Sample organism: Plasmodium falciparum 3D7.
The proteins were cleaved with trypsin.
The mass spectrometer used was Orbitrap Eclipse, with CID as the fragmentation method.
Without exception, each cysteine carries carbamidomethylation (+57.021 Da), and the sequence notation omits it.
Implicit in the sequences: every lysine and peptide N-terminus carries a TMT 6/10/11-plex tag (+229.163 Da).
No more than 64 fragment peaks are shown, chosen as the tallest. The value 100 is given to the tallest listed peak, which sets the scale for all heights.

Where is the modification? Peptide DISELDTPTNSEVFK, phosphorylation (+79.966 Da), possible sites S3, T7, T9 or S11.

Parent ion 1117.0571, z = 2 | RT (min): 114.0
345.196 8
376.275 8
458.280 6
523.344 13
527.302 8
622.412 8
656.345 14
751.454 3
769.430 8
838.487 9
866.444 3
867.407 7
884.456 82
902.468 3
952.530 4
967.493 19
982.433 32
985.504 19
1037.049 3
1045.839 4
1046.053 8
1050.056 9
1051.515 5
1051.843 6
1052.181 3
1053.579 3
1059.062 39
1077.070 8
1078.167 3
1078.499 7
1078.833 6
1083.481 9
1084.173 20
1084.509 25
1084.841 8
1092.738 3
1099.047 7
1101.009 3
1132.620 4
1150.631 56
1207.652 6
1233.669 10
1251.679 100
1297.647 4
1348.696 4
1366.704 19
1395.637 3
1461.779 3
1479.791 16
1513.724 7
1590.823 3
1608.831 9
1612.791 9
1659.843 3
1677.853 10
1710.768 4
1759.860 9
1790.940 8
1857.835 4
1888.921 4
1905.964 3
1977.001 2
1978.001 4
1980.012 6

S3 is the modified position, so the peptide reads DIS[Phospho]ELDTPTNSEVFK. What is seen for b6+ at 982.433, y9+ at 1251.679 and y10+ at 1366.704 fits S3 and does not fit T7. Looking at b6+ at 982.433, y8+ at 1150.631 and y9+ at 1251.679, the match is with S3, not with T9. S3 fits b6+ at 982.433, y8+ at 1150.631 and y9+ at 1251.679; the alternative, S11, fails to.

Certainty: 99%
Interpreted peaks: 376.275 -> y1+ | 523.344 -> y2+ | 622.412 -> y3+ | 751.454 -> y4+ | 838.487 -> y5+ | 952.530 -> y6+ | 1053.579 -> y7+ | 1150.631 -> y8+ | 1251.679 -> y9+ | 1366.704 -> y10+ | 1479.791 -> y11+ | 1608.831 -> y12+ | 1888.921 -> y14+ | 345.196 -> b1+ | 458.280 -> b2+ | 867.407 -> b5+ | 982.433 -> b6+ | 1083.481 -> b7+ | 1710.768 -> b13+ | 1857.835 -> b14+ | 1132.620 -> y8-H2O+ | 1233.669 -> y9-H2O+ | 1348.696 -> y10-H2O+ | 1461.779 -> y11-H2O+ | 1590.823 -> y12-H2O+ | 1677.853 -> y13-H3PO4+ | 1790.940 -> y14-H3PO4+ | 656.345 -> b4-H3PO4+ | 769.430 -> b5-H3PO4+ | 884.456 -> b6-H3PO4+ | 985.504 -> b7-H3PO4+ | 1297.647 -> b10-H3PO4+ | 1513.724 -> b12-H3PO4+ | 1612.791 -> b13-H3PO4+ | 1759.860 -> b14-H3PO4+